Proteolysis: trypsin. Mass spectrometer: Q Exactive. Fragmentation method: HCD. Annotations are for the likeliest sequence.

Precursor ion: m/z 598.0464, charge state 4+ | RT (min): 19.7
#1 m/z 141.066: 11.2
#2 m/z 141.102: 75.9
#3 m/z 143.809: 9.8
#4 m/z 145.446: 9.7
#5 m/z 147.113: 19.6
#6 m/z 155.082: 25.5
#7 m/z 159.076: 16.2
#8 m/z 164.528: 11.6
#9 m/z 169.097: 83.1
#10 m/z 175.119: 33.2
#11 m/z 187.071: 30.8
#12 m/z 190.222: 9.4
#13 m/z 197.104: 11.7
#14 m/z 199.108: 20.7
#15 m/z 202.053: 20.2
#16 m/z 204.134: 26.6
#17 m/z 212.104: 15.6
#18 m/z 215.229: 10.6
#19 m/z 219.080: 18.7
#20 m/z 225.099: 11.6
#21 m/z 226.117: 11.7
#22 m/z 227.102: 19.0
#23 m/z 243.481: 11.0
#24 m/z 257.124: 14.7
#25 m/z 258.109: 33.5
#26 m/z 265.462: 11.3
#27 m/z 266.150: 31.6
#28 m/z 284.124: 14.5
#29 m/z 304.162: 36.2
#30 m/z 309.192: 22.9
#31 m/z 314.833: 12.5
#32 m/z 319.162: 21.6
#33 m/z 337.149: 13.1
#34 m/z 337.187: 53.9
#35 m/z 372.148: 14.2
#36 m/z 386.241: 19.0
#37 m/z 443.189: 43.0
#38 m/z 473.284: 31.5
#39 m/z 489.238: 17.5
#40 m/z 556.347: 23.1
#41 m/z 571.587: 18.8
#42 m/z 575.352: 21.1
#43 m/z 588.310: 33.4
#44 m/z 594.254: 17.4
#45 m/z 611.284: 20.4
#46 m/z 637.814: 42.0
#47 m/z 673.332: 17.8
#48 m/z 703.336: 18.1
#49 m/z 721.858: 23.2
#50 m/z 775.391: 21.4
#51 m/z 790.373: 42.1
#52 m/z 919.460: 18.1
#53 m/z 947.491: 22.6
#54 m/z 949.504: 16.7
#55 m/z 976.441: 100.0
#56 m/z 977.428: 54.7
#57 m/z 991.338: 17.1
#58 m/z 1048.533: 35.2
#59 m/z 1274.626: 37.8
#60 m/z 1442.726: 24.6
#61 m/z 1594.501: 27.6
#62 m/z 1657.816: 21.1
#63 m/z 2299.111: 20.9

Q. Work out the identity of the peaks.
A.
147.113,y1 +K
204.134,y2 +G
319.162,y3 +D
575.352,y5 +KK
947.491,y9
1048.533,y10 +T
1274.626,y12 +PE
637.814,y12++
673.332,y13++ +A
1442.726,y14 +P
721.858,y14++
187.071,b2 +AD
258.109,b3 +A
443.189,b5 +AN
611.284,b7 +PA
594.254,b7-NH3
159.076,a2
257.124,internal AAN
266.150,internal PAP
337.187,internal PAPA

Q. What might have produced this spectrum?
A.
1. ADAANPAPAPAPAPETGAEDKKDGK (confidence 99%)
Probable co-eluting peptide: AM(ox)GESDDALNR, charge 2, m/z 597.76; its peaks: y1 175.119, b2 219.080, y4 473.284, y5 588.310, y6 703.336, y7 790.373, y9 976.441